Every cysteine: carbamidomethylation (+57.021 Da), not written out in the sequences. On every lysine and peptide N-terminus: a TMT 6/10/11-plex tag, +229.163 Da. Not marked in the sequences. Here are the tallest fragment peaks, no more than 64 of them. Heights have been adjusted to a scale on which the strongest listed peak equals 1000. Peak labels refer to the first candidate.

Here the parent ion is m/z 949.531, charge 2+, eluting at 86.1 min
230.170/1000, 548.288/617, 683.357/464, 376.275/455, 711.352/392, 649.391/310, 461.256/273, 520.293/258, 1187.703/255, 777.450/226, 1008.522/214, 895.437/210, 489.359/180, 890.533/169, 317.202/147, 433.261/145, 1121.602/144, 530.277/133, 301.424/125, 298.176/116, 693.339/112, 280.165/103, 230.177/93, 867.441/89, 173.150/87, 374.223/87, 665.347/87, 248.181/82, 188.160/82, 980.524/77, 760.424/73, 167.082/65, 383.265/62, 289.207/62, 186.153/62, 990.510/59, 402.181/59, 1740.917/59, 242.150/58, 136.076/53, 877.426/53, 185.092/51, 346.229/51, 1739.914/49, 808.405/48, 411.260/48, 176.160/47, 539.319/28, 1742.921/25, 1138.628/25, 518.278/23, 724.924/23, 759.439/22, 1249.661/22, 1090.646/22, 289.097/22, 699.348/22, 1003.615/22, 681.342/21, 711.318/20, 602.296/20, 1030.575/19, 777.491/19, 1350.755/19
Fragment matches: [(376.28, "y1 +K"), (489.36, "y2 +L"), (649.39, "y3 +C"), (777.45, "y4 +Q"), (890.53, "y5 +L"), (1003.62, "y6 +L"), (1090.65, "y7 +S"), (1187.70, "y8 +P"), (1350.76, "y9 +Y"), (317.20, "b1 +S"), (374.22, "b2 +G"), (461.26, "b3 +S"), (548.29, "b4 +S"), (711.35, "b5 +Y"), (808.41, "b6 +P"), (895.44, "b7 +S"), (1008.52, "b8 +L"), (1121.60, "b9 +L"), (1249.66, "b10 +Q"), (759.44, "y4-H2O"), (760.42, "y4-NH3"), (530.28, "b4-H2O"), (693.34, "b5-H2O"), (877.43, "b7-H2O"), (990.51, "b8-H2O"), (289.21, "a1"), (346.23, "a2"), (433.26, "a3"), (520.29, "a4"), (683.36, "a5"), (867.44, "a7"), (980.52, "a8"), (167.08, "int. PS-H2O"), (185.09, "int. PS"), (242.15, "int. LQ"), (280.17, "int. PSL-H2O"), (289.10, "int. QC"), (298.18, "int. PSL"), (402.18, "int. LQC"), (411.26, "int. PSLL"), (539.32, "int. PSLLQ"), (699.35, "int. PSLLQC"), (136.08, "Imm-Y"), (230.17, "intact tag")]
Candidates:
* SGSSYPSLLQCLK, very high
Elemental formula: C78[13C]8H142N18[15N]2O25S | Monoisotopic mass: 1897.0385 Da | Explained intensity: 87% | Bonds covered: 12 of 12 | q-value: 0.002 | Protein's organism: Sus scrofa | Precursor neutral mass: 1897.047 Da

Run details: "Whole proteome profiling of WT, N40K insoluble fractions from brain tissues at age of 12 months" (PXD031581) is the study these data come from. Species: Mus musculus. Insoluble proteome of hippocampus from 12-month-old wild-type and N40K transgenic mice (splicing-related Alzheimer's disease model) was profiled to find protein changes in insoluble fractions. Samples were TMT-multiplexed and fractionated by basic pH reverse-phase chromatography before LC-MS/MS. Recorded for this sample: run type: fraction series; material: hippocampus; time: 12 months of age; extract: RIPA-insoluble fraction (8 M urea, 2% SDS); tmt mix: wild type and N40K transgenic; fraction: 25. Protein digestion was performed with trypsin. MS instrument: Q Exactive HF | fragmentation: HCD.